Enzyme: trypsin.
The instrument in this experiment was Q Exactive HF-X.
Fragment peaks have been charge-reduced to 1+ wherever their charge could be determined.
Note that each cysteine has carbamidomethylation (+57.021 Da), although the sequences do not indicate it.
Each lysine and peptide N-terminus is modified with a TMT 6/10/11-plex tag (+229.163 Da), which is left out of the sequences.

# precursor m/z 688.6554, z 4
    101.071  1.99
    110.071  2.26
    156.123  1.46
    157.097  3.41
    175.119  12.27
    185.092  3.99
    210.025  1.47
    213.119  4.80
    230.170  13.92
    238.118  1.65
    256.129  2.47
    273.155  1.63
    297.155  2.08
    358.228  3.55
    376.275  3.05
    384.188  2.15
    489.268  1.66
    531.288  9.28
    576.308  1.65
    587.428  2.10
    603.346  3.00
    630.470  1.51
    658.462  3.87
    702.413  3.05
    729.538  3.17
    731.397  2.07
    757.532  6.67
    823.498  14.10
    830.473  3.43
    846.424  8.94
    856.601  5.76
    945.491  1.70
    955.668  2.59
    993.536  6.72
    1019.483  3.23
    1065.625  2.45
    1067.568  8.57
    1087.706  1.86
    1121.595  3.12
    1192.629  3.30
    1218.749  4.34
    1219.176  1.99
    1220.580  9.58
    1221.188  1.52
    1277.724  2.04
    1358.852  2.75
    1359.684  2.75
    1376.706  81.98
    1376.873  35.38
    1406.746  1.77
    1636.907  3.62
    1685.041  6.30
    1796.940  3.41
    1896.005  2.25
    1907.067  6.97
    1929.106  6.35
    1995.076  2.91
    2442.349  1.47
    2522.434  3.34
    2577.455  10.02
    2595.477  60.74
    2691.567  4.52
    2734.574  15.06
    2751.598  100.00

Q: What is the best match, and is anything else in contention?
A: KAVVVCPKDEDYKQR - very strong, 99%

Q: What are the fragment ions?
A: 2751.598 prec, 823.498 y4, 230.170 intact tag, 175.119 y1, 1067.568 y6, 757.532 b3, 1929.106 b11, 1685.041 b9, 856.601 b4, 658.462 b2, 1636.907 y9, 1796.940 y10, 729.538 a3, 1995.076 y12, 955.668 b5, 1896.005 y11, 587.428 b1, 101.071 immonium Q, 630.470 a2

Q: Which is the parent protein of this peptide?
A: Heterogeneous nuclear ribonucleoprotein U (HNRNPU, Q00839), residues 602 to 616.

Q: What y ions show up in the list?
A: y1, y4, y6, y9, y10, y11 and y12.

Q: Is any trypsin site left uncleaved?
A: Count: 3. Location: after K1, K8 and K13.